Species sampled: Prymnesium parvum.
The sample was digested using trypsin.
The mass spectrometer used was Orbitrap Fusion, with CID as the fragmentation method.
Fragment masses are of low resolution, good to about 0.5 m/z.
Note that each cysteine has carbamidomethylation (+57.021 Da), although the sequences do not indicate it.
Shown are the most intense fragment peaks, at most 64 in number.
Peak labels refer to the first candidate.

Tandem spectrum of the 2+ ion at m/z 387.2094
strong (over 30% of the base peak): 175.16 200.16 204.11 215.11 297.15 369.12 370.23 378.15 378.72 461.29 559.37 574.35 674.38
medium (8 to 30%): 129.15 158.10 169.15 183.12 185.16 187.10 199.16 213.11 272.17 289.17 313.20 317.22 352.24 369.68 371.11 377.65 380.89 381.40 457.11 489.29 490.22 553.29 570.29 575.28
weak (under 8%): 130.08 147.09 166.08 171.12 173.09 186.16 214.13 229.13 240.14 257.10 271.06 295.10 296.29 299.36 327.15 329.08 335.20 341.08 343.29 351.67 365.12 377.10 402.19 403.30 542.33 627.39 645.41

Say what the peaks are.
y1 at 147.09; y2 at 204.11; y3 at 317.22; y5 at 559.37; y6 at 674.38; b2 at 215.11; b3 at 329.08; b4 at 457.11; b5 at 570.29; b6 at 627.39; y1-H2O at 129.15; b5-NH3 at 553.29; a2 or y2-NH3 at 187.10; prec-H2O^2 at 378.15

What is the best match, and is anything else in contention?
VDNQIGK (99%)

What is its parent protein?
T-complex protein 1 subunit epsilon (AB1Y20_000202, A0AB34K7T6), residues 79 to 85.

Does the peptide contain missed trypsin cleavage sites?
No site was missed.

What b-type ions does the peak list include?
b2, b3, b4, b5 and b6.

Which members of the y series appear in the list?
y1, y2, y3, y5 and y6.